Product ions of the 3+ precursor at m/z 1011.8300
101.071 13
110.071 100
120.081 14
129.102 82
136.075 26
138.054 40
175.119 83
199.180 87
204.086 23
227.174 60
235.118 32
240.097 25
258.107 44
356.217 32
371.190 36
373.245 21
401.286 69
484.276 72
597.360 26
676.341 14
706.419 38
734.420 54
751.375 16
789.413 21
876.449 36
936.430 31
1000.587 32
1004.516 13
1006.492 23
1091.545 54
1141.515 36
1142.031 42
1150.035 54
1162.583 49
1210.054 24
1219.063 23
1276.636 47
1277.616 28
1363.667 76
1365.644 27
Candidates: {"LIEQIHPSKDENQHSNASQSLC(cam)DIIR selected as M+1": 0.55, "LIEQIHPSKDEN(deam)QHSNASQSLC(cam)DIIR": 0.20, "LIEQIHPSKDENQ(deam)HSNASQSLC(cam)DIIR": 0.10}
Precursor neutral mass: 3032.468 Da (M+1 peak)
Assigned peaks under the best match:
175.12 → y1+
401.29 → y3+
676.34 → y5+
789.41 → y6+
876.45 → y7+
1004.52 → y8+
1091.55 → y9+
1162.58 → y10+
1276.64 → y11+
1363.67 → y12+
936.43 → y16++
1150.04 → y20++
227.17 → b2+
356.22 → b3+
484.28 → b4+
597.36 → b5+
734.42 → b6+
1141.52 → y20-NH3++
1210.05 → y21-NH3++
199.18 → a2+
706.42 → a6+
235.12 → int. HP
240.10 → int. EQ-H2O
258.11 → int. EQ
371.19 → int. IEQ
101.07 → imm. Q
110.07 → imm. H

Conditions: Organism(s): Homo sapiens. Sample conditions: material: peripheral blood mononuclear cells; treatment: untreated control; extract: cytoplasmic proteins; method: LC-MS/MS, Q Exactive. Protein digestion was performed with trypsin. Tandem mass spectra were obtained by HCD.